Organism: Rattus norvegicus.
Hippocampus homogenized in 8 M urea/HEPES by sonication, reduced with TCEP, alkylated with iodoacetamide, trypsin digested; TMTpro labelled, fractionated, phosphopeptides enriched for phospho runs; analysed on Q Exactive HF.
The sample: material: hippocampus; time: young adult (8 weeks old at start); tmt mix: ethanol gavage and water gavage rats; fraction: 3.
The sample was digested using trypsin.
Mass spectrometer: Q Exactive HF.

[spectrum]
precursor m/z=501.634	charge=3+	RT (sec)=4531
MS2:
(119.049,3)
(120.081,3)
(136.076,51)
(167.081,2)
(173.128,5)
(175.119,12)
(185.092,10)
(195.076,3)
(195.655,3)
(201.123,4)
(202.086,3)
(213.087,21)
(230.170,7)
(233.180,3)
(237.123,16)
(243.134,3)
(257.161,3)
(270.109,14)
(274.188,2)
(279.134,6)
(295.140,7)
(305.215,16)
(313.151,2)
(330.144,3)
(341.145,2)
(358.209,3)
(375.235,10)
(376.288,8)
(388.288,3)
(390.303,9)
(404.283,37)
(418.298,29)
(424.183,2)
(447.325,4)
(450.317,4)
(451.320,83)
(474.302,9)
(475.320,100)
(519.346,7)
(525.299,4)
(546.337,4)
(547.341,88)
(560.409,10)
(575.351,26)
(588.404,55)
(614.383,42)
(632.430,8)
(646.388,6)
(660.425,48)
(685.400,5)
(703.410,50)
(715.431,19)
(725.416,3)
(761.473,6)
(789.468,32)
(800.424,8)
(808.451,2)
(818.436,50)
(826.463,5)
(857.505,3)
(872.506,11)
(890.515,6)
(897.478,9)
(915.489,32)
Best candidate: [TMTpro]-VALPDGATVTVR
Probability correct: 99%
Competing matches: -
Chemical formula: C60[13C]7H116N16[15N]2O20 | Theoretical neutral mass: 1501.8789 Da | Bonds covered: 11 of 11 | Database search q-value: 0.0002 | From protein: Sorting nexin-27 (Snx27, Q8K4V4) | Location: 277-288
Fragment assignments: 175.119 -> y1; 274.188 -> y2; 375.235 -> y3; 474.302 -> y4; 575.351 -> y5; 646.388 -> y6; 703.410 -> y7; 818.436 -> y8; 915.489 -> y9; 404.283 -> b1; 475.320 -> b2; 588.404 -> b3; 857.505 -> b6; 257.161 -> y2-NH3; 358.209 -> y3-NH3; 685.400 -> y7-H2O; 800.424 -> y8-H2O; 897.478 -> y9-H2O; 376.288 -> a1; 447.325 -> a2; 560.409 -> a3; 173.128 -> internal TV-CO; 185.092 -> internal PD-CO; 201.123 -> internal TV; 213.087 -> internal PD; 270.109 -> internal PDG; 341.145 -> internal PDGA; 305.215 -> whole tag